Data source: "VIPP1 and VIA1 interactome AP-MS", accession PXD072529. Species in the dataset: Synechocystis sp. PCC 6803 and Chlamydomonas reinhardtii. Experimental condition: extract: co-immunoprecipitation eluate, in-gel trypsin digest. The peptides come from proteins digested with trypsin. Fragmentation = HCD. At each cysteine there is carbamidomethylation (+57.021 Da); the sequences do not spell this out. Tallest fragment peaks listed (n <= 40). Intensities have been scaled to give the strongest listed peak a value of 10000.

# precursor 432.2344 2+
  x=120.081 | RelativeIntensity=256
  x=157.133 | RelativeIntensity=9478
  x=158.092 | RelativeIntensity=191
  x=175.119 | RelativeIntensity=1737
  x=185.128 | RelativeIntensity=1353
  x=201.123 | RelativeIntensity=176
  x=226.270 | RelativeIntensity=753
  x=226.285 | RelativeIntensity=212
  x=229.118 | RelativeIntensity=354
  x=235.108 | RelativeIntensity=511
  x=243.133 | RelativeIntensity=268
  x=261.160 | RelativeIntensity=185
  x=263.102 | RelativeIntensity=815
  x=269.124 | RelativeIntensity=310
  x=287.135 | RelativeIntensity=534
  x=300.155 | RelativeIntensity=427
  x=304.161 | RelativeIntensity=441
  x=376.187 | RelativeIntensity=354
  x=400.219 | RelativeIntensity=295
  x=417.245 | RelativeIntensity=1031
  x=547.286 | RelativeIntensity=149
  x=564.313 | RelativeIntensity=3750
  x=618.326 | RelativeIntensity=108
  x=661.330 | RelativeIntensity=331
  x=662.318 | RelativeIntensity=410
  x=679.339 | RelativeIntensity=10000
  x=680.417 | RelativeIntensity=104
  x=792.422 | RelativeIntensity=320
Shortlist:
- AIDFLER: 70%
Observed mass: 862.454 Da
Peaks accounted for:
175.12  y1 +R
304.16  y2 +E
417.25  y3 +L
564.31  y4 +F
679.34  y5 +D
792.42  y6 +I
185.13  b2 +AI
300.16  b3 +D
158.09  y1-NH3
287.14  y2-NH3
400.22  y3-NH3
547.29  y4-NH3
661.33  y5-H2O
662.32  y5-NH3
157.13  a2
201.12  int(ID-CO)
229.12  int(ID)
235.11  int(DF-CO)
243.13  int(LE)
261.16  int(FL)
263.10  int(DF)
376.19  int(IDF)
120.08  imm F